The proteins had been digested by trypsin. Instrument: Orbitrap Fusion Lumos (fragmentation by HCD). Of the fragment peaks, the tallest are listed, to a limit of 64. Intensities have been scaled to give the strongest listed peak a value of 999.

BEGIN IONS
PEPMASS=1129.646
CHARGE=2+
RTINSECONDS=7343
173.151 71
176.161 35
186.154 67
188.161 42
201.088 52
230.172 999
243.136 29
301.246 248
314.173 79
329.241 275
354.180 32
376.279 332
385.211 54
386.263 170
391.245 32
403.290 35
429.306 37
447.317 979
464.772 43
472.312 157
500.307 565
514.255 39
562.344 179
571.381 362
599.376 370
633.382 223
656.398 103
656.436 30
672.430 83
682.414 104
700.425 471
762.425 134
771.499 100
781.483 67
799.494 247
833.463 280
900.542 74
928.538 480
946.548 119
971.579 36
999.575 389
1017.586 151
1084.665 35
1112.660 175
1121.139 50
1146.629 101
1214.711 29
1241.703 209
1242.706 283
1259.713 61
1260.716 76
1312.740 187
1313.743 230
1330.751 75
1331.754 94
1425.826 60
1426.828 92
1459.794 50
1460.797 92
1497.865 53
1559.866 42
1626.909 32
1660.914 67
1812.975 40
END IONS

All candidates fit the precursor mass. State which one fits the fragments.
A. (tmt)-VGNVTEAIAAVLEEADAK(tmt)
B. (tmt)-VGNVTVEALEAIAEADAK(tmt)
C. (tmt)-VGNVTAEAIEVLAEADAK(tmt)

The answer is B. Matched b and y ions: 10 for A, 24 for B and 14 for C.

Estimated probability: 99%
Peaks accounted for: y1 = 376.279 | y2 = 447.317 | y3 = 562.344 | y4 = 633.382 | y5 = 762.425 | y6 = 833.463 | y7 = 946.548 | y8 = 1017.586 | y9 = 1146.629 | y10 = 1259.713 | y11 = 1330.751 | y12 = 1459.794 | b1 = 329.241 | b2 = 386.263 | b3 = 500.307 | b4 = 599.376 | b5 = 700.425 | b6 = 799.494 | b7 = 928.538 | b8 = 999.575 | b9 = 1112.660 | b10 = 1241.703 | b11 = 1312.740 | b12 = 1425.826 | y2-H2O = 429.306 | b5-H2O = 682.414 | b6-H2O = 781.483 | a1 = 301.246 | a3 = 472.312 | a4 = 571.381 | a5 = 672.430 | a6 = 771.499 | a7 = 900.542 | a8 = 971.579 | a9 = 1084.665 | precursor-NH3²⁺ = 1121.139 | int EA = 201.088 | int LE = 243.136 | int EAL = 314.173 | int ALEA = 385.211 | cleaved tag = 230.172 | b10+i = 1242.706 | y10+i = 1260.716 | b11+i = 1313.743 | y11+i = 1331.754 | b12+i = 1426.828